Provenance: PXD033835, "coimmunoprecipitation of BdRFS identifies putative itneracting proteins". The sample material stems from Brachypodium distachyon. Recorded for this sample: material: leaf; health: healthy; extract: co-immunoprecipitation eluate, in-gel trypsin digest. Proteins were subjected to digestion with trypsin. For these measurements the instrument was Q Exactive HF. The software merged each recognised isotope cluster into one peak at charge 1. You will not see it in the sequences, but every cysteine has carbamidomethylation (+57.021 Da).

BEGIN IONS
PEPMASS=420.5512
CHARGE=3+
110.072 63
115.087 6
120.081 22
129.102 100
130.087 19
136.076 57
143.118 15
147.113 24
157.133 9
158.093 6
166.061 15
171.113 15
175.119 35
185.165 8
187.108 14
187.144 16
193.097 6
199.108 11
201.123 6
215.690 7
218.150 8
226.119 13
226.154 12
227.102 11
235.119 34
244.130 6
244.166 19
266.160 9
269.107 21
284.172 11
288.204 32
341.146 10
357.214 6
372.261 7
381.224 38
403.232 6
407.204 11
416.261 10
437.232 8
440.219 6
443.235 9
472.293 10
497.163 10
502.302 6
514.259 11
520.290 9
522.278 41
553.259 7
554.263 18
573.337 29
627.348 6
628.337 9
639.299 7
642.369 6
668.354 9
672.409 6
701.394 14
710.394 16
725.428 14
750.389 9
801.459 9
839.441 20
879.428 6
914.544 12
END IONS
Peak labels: 147.113 [y1 +K], 218.150 [y2 +A], 639.299 [y5 +EEY], 522.278 [b4], 750.389 [b6 +VE], 879.428 [b7 +E], 440.219 [b7^2+], 129.102 [y1-18], 130.087 [y1-17], 201.123 [y2-17], 110.072 [imm(H)], 136.076 [imm(Y)]
Likeliest peptide: LRHDVEEYAK 0.99
Mods: none; Formula: C55H86N16O18; Calculated monoisotopic mass: 1258.6306 Da; Error: +0.9 ppm; Matched intensity: 34%; Bonds covered: 6 of 9; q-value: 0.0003; Taxon: Brachypodium distachyon; Residues whose order the peaks leave open: L1-D4